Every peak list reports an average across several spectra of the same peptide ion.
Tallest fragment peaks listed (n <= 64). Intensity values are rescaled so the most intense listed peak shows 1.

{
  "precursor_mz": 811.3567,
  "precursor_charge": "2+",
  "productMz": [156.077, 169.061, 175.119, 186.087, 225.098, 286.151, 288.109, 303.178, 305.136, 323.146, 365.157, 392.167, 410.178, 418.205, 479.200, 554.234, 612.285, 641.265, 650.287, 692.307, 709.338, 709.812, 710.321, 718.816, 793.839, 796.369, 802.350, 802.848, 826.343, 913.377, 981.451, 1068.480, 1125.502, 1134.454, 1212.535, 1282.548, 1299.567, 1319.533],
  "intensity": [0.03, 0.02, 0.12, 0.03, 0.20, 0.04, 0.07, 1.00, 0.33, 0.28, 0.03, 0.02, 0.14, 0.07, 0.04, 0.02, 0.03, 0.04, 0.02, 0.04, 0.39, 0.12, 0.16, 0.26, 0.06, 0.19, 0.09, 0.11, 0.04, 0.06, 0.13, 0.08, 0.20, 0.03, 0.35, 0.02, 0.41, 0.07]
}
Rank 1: GQHSSGSGQSPGHDQR
Confidence: 99%
PTMs: none
Elemental formula: C62H96N26O26
Calculated monoisotopic mass: 1620.6989 Da
Matched intensity: 96%
Backbone bonds with an ion: 12 of 15
Order taken from the database: G1-Q2, G8-Q9, G12-H13
Peak labels:
303.178 → y2
1299.567 → y13
709.338 → y6
1212.535 → y12
305.136 → b3-H2O
323.146 → b3
718.816 → y14²⁺
225.098 → internal-HS
1125.502 → y11
796.369 → y7
710.321 → y14-H2O²⁺ iso1
410.178 → b4
981.451 → y9
175.119 → y1
709.812 → y14-H2O²⁺
802.848 → precursor-NH3²⁺
802.350 → precursor-H2O²⁺
1068.480 → y10
418.205 → y3
1319.533 → b14
913.377 → b10
692.307 → y6-NH3
641.265 → b7
826.343 → b9
286.151 → y2-NH3
479.200 → b5-H2O
186.087 → b2
612.285 → y5
650.287 → y13²⁺
554.234 → b6
1282.548 → y13-NH3
169.061 → b2-NH3
392.167 → b4-H2O

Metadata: Sampled organism(s): Homo sapiens. Fragmentation was done with HCD.